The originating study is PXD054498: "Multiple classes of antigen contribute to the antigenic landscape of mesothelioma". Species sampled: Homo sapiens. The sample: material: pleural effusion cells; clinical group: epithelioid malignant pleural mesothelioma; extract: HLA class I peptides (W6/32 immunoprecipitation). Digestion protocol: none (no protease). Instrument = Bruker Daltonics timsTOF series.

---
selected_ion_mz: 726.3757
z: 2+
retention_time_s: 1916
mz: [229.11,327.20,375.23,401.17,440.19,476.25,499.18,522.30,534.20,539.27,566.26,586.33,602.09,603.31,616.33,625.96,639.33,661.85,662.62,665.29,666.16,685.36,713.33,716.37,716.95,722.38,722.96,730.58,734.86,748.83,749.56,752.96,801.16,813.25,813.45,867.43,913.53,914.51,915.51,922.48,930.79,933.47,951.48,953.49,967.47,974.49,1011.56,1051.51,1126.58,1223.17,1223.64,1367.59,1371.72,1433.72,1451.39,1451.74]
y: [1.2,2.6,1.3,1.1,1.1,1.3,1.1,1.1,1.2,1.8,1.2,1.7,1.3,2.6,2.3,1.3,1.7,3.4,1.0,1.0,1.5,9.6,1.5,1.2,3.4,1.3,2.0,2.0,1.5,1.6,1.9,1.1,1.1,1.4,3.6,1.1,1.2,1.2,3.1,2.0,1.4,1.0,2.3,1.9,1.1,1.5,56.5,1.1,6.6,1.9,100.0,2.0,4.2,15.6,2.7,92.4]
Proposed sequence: EVPDPTKYFVTR
Confidence in the match: 0.99
Not ruled out: nothing close
Elemental formula: C67H102N16O20; Error: -6.0 ppm; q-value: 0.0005; Source protein: Lysine-specific histone demethylase 2 (KDM1B, Q8NB78); Protein positions: 745-756; Residues whose order the peaks leave open: V10-T11
Peak annotations:
- 229.11: b2+
- 327.20: internal PTK
- 375.23: y3+
- 522.30: y4+
- 539.27: b9++
- 603.31: y10-H2O++
- 639.33: b11++
- 661.85: y11++
- 685.36: y5+
- 813.45: y6+
- 914.51: y7+
- 1011.56: y8+
- 1126.58: y9+
- 1223.64: y10+
- 1451.74: prec+